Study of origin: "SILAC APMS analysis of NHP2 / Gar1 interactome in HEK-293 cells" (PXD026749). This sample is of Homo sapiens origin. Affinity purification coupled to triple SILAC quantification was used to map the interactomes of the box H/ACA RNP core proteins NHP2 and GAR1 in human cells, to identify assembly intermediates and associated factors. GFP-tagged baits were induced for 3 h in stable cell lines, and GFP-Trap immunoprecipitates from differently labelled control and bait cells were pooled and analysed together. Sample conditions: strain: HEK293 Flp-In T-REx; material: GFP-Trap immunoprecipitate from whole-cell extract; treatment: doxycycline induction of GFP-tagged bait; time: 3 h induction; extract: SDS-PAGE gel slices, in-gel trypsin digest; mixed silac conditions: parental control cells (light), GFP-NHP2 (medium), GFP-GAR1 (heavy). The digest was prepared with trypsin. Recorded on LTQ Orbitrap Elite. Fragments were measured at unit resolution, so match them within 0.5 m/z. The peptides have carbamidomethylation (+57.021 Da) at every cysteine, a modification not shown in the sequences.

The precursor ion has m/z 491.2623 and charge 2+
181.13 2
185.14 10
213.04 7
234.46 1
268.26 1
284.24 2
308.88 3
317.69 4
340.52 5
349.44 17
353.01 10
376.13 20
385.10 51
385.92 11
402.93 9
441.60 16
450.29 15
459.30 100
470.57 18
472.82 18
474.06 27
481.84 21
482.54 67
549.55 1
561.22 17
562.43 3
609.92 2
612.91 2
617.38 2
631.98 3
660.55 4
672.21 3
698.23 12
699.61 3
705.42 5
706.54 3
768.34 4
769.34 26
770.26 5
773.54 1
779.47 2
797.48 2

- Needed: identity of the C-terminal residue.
  The residue is arginine (R).

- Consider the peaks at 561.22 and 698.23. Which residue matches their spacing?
  The difference is 137.01, which corresponds to histidine (H), residue mass 137.06.

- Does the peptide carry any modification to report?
  Yes, report oxidation on M7 and a heavy SILAC label on R8.

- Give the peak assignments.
  561.22,y(4)
698.23,y(5)
769.34,y(6)
385.10,y(6) 2+
441.60,y(7) 2+
213.04,b(2)
376.13,y(6)-H2O 2+
779.47,b(7)-H2O
185.14,y(1) or a(2)
482.54,prec-H2O 2+
770.26,y(6) 13C

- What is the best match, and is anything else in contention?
  VIAHTQM[Oxidation]R[Label:13C(6)15N(4)] 99%

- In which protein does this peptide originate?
  Large ribosomal subunit protein uL3 (RPL3, P39023), residues 162 to 169.

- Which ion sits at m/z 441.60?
  m/z 441.60 is due to y(7) 2+, that is, the last 7 residues (IAHTQMR), charge 2+.

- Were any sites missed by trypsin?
  Zero missed sites.

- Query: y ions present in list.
  y4, y5, y6 and y7.